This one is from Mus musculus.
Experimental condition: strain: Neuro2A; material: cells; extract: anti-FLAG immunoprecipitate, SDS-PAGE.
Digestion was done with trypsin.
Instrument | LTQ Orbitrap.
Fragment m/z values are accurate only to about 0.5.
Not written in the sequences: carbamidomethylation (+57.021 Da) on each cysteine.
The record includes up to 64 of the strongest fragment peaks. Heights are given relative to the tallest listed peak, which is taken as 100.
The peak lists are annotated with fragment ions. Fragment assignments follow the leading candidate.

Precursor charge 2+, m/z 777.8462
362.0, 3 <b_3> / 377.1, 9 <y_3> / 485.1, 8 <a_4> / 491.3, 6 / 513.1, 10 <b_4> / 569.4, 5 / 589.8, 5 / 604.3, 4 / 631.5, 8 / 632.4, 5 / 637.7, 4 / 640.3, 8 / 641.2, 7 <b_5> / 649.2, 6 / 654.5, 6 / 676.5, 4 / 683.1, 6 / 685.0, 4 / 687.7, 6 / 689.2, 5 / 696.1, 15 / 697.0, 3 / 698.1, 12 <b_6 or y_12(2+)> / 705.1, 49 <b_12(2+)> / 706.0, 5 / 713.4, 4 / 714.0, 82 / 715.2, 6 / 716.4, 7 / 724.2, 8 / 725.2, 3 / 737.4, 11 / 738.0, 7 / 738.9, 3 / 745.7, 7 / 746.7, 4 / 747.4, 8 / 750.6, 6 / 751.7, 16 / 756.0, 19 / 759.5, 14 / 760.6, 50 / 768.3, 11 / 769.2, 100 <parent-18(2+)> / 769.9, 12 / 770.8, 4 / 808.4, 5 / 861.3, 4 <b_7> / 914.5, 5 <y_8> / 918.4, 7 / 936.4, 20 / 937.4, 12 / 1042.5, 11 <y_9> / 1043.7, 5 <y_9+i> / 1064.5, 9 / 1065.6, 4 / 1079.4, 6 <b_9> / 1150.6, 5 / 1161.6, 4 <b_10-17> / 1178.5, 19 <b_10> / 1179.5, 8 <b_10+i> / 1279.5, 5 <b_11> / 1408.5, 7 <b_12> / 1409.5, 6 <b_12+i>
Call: CSNEKGYFAVTEK with a sodium ion in place of a proton (+21.982 Da); the site is not settled [90%]
Neutral mass: 1553.678 Da